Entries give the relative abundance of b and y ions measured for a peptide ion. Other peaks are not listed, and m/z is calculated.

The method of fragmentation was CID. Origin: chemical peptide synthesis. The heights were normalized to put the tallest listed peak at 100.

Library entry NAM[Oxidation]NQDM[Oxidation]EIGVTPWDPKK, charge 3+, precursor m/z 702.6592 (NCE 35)
333.12 ... 5 "b3"
372.26 ... 16 "y3"
385.71 ... 17 "y6++"
436.24 ... 18 "y7++"
447.17 ... 1 "b4"
485.77 ... 3 "y8++"
487.29 ... 5 "y4"
514.28 ... 15 "y9++"
570.82 ... 7 "y10++"
575.22 ... 4 "b5"
635.35 ... 14 "y11++"
673.37 ... 7 "y5"
690.25 ... 8 "b6"
708.86 ... 2 "y12++"
766.38 ... 20 "y13++"
770.42 ... 29 "y6"
830.41 ... 16 "y14++"
837.29 ... 3 "b7"
871.47 ... 20 "y7"
887.43 ... 88 "y15++"
960.95 ... 100 "y16++"
966.33 ... 9 "b8"
970.54 ... 3 "y8"
1027.56 ... 12 "y9"
1079.41 ... 6 "b9"
1136.43 ... 5 "b10"
1235.50 ... 5 "b11"
1336.55 ... 4 "b12"

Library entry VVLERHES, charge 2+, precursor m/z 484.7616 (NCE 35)
199.14 ... 32 "b2"
235.09 ... 3 "y2"
312.23 ... 5 "b3"
367.72 ... 10 "b6++"
372.15 ... 5 "y3"
385.69 ... 83 "y6++"
432.24 ... 100 "b7++"
435.23 ... 35 "y7++"
441.27 ... 29 "b4"
528.25 ... 19 "y4"
597.37 ... 6 "b5"
657.30 ... 27 "y5"
734.43 ... 25 "b6"
770.38 ... 96 "y6"
869.45 ... 3 "y7"

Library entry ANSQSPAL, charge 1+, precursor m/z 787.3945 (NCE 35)
273.12 ... 2 "b3"
300.19 ... 31 "y3"
387.22 ... 33 "y4"
401.18 ... 4 "b4"
488.21 ... 100 "b5"
515.28 ... 6 "y5"
585.26 ... 6 "b6"
602.31 ... 24 "y6"
656.30 ... 35 "b7"
716.36 ... 1 "y7"

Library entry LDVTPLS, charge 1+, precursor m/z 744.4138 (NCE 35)
316.19 ... 100 "y3"
328.19 ... 2 "b3"
417.23 ... 14 "y4"
429.23 ... 17 "b4"
516.30 ... 3 "y5"
526.29 ... 8 "b5"
631.33 ... 1 "y6"
639.37 ... 60 "b6"

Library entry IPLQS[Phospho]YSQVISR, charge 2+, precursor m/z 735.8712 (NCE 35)
262.15 ... 8 "y2"
324.23 ... 6 "b3"
375.24 ... 17 "y3"
452.29 ... 8 "b4"
474.30 ... 17 "y4"
510.23 ... 1 "y8++"
574.26 ... 5 "y9++"
602.36 ... 12 "y5"
619.29 ... 4 "b5"
630.80 ... 55 "y10++"
679.33 ... 100 "y11++"
689.39 ... 31 "y6"
782.35 ... 2 "b6"
852.46 ... 27 "y7"
869.38 ... 2 "b7"
997.44 ... 2 "b8"
1019.46 ... 14 "y8"
1096.51 ... 8 "b9"
1147.51 ... 2 "y9"
1209.59 ... 6 "b10"
1260.60 ... 6 "y10"
1296.62 ... 1 "b11"

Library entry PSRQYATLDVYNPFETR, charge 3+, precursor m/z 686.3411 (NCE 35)
276.17 ... 9 "y2"
325.17 ... 10 "y5++"
341.19 ... 3 "b3"
352.18 ... 3 "b6++"
382.19 ... 6 "y6++"
402.70 ... 5 "b7++"
405.21 ... 7 "y3"
459.25 ... 11 "b8++"
463.72 ... 10 "y7++"
469.25 ... 3 "b4"
513.26 ... 4 "y8++"
516.76 ... 100 "b9++"
552.28 ... 18 "y4"
566.29 ... 84 "b10++"
570.77 ... 2 "y9++"
627.31 ... 5 "y10++"
632.32 ... 5 "b5"
647.82 ... 48 "b11++"
649.33 ... 99 "y5"
677.84 ... 5 "y11++"
703.35 ... 11 "b6"
704.85 ... 29 "b12++"
753.37 ... 3 "b13++"
763.37 ... 66 "y6"
804.40 ... 9 "b7"
826.91 ... 5 "b14++"
891.43 ... 15 "b15++"
917.48 ... 9 "b8"
926.44 ... 96 "y7"
936.97 ... 3 "y15++"
941.95 ... 1 "b16++"
1025.51 ... 18 "y8"
1032.51 ... 13 "b9"
1131.58 ... 16 "b10"
1140.53 ... 22 "y9"
1253.62 ... 2 "y10"
1294.64 ... 4 "b11"
1408.69 ... 3 "b12"

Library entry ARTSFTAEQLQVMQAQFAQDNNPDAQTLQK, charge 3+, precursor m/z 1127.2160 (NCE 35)
368.19 ... 1 "b7++"
388.26 ... 7 "y3"
450.74 ... 2 "y8++"
489.30 ... 17 "y4"
507.76 ... 1 "y9++"
553.29 ... 3 "b10++"
563.29 ... 2 "b5"
617.36 ... 12 "y5"
622.30 ... 1 "y11++"
664.34 ... 4 "b6"
666.85 ... 3 "b12++"
688.40 ... 15 "y6"
721.85 ... 5 "y13++"
732.37 ... 5 "b13++"
735.38 ... 5 "b7"
795.38 ... 9 "y14++"
796.40 ... 7 "b14++"
803.43 ... 4 "y7"
831.92 ... 6 "b15++"
859.41 ... 11 "y15++"
864.42 ... 14 "b8"
894.93 ... 11 "y16++"
895.95 ... 19 "b16++"
900.48 ... 100 "y8"
958.96 ... 11 "y17++"
969.48 ... 30 "b17++"
992.48 ... 11 "b9"
1005.00 ... 27 "b18++"
1014.52 ... 32 "y9"
1024.48 ... 19 "y18++"
1069.03 ... 15 "b19++"
1074.01 ... 11 "y19++"
1105.56 ... 34 "b10"
1138.04 ... 2 "y20++"
1183.56 ... 15 "b21++"
1194.58 ... 4 "y21++"
1233.62 ... 22 "b11"
1240.58 ... 70 "b22++"
1243.59 ... 35 "y11"
1289.11 ... 5 "b23++"
1323.13 ... 2 "y23++"
1332.69 ... 29 "b12"
1346.62 ... 19 "b24++"
1358.65 ... 8 "y24++"
1371.65 ... 17 "y12"
1382.14 ... 14 "b25++"
1442.69 ... 26 "y13"
1446.17 ... 27 "b26++"
1463.73 ... 16 "b13"
1496.70 ... 7 "b27++"
1526.23 ... 2 "y27++"
1553.24 ... 20 "b28++"
1576.75 ... 5 "y28++"
1589.76 ... 15 "y14"
1591.79 ... 14 "b14"
1617.27 ... 16 "b29++"
1654.80 ... 1 "y29++"
1662.83 ... 12 "b15"
1717.81 ... 6 "y15"
1788.85 ... 7 "y16"
1790.89 ... 9 "b16"
1916.91 ... 1 "y17"
1937.95 ... 4 "b17"